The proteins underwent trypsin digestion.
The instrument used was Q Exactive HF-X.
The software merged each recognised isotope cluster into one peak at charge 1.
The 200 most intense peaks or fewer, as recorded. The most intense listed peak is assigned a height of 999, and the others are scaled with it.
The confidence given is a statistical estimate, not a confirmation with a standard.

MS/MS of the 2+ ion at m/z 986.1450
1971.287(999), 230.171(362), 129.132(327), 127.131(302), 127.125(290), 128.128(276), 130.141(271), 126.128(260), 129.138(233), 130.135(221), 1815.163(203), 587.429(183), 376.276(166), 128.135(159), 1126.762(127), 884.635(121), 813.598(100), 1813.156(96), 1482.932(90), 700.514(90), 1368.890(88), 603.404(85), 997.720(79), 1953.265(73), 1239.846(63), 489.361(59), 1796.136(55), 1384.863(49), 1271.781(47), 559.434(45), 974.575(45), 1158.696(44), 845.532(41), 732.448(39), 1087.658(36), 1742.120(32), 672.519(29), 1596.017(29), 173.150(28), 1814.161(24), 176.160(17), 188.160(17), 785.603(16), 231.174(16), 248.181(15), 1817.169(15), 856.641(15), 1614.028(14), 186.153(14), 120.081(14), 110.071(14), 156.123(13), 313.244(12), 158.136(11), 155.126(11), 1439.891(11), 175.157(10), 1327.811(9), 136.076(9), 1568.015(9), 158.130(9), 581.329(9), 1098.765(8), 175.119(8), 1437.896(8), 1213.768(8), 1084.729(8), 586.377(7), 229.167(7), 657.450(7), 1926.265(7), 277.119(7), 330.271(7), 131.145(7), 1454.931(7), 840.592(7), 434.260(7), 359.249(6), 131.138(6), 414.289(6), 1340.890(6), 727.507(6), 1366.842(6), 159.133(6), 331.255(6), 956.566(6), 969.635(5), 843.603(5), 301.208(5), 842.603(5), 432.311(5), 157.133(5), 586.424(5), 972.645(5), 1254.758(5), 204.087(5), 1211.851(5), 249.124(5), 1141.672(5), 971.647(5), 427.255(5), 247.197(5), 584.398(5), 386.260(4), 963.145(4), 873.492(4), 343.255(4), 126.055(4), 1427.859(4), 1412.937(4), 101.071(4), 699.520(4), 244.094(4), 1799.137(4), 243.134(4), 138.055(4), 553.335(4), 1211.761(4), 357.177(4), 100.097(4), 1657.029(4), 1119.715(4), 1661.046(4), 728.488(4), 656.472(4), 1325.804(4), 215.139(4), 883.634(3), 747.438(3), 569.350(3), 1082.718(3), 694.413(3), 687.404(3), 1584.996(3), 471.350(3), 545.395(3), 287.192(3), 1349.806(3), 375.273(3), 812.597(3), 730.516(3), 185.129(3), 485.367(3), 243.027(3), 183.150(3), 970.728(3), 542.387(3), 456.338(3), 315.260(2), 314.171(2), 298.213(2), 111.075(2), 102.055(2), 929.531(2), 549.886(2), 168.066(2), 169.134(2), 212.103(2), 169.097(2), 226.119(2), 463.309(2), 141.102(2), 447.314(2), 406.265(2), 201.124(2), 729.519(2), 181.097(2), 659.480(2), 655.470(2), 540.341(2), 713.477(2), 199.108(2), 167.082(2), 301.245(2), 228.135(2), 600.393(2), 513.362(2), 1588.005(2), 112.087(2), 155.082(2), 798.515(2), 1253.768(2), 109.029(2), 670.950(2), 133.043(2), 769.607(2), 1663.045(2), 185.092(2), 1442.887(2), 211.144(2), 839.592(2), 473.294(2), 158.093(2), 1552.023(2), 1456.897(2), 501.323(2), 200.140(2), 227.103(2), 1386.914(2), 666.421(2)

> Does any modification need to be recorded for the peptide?
Yes. To be listed: a TMT 6/10/11-plex tag on the N-terminus, a TMT 6/10/11-plex tag on K1 and a TMT 6/10/11-plex tag on K11.

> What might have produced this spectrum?
[+229.1629]-K[+229.1629]ILAIELENLK[+229.1629] [0.99]

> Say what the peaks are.
y1 = 376.276 | y2 = 489.361 | y3 = 603.404 | y4 = 732.448 | y5 = 845.532 | y6 = 974.575 | y7 = 1087.658 | y8 = 1158.696 | y9 = 1271.781 | y10 = 1384.863 | b1 = 587.429 | b2 = 700.514 | b3 = 813.598 | b4 = 884.635 | b5 = 997.720 | b6 = 1126.762 | b7 = 1239.846 | b8 = 1368.890 | b9 = 1482.932 | b10 = 1596.017 | b10²⁺ = 798.515 | y1-NH3 = 359.249 | y2-H2O = 471.350 | y3-NH3 = 586.377 | y6-H2O = 956.566 | y8-NH3 = 1141.672 | y9-H2O = 1253.768 | y9-NH3 = 1254.758 | y10-H2O = 1366.842 | a1 = 559.434 | a2 = 672.519 | a3 = 785.603 | a4 = 856.641 | a6 = 1098.765 | a7 = 1211.851 | a8 = 1340.890 | a9 = 1454.931 | a10 = 1568.015 | p = 1971.287 | int(LA-CO) = 157.133 | int(LA) = 185.129 | int(NL-CO) = 200.140 | int(IE-CO) = 215.139 | int(NL) = 228.135 | int(IE) = 243.134 | int(EN) = 244.094 | int(ILA) = 298.213 | int(AIE) = 314.171 | int(LEN) = 357.177 | int(LAIE) = 427.255 | immonium E = 102.055 | cleaved tag = 230.171 | reporter = 126.128 | reporter = 127.125 | reporter = 127.131 | reporter = 128.128 | reporter = 128.135 | reporter = 129.132 | reporter = 129.138 | reporter = 130.135 | reporter = 130.141 | reporter = 131.138 | reporter = 131.145 | cleaved tag isotope = 231.174

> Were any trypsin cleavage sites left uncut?
1, on the C-terminal side of K1.

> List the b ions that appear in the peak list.
b1, b2, b3, b4, b5, b6, b7, b8, b9 and b10.

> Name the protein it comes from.
Shootin-1 (SHTN1, A0MZ66), residues 159 to 169.

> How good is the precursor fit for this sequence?
The theoretical m/z is 986.1447, which gives an error of +0.3 ppm.